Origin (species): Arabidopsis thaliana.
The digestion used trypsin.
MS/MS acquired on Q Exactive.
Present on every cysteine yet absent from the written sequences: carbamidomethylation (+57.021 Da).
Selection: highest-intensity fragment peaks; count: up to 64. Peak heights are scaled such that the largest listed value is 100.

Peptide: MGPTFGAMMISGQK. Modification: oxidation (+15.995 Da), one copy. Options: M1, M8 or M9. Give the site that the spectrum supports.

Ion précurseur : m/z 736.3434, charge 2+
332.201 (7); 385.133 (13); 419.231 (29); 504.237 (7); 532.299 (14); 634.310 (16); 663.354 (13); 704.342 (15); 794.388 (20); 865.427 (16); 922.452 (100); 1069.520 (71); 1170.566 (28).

The modification is located at M1, i.e. M[Oxidation]GPTFGAMMISGQK. M1, not M8, is consistent with y9 at 922.452, y10 at 1069.520 and y11 at 1170.566. Take y9 at 922.452, y10 at 1069.520 and y11 at 1170.566: this evidence fits M1 and not M9.

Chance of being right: 0.99
Assignments: 419.231 [y4] | 532.299 [y5] | 663.354 [y6] | 794.388 [y7] | 865.427 [y8] | 922.452 [y9] | 1069.520 [y10] | 1170.566 [y11] | 634.310 [y12 2+] | 704.342 [precursor-CH4SO 2+]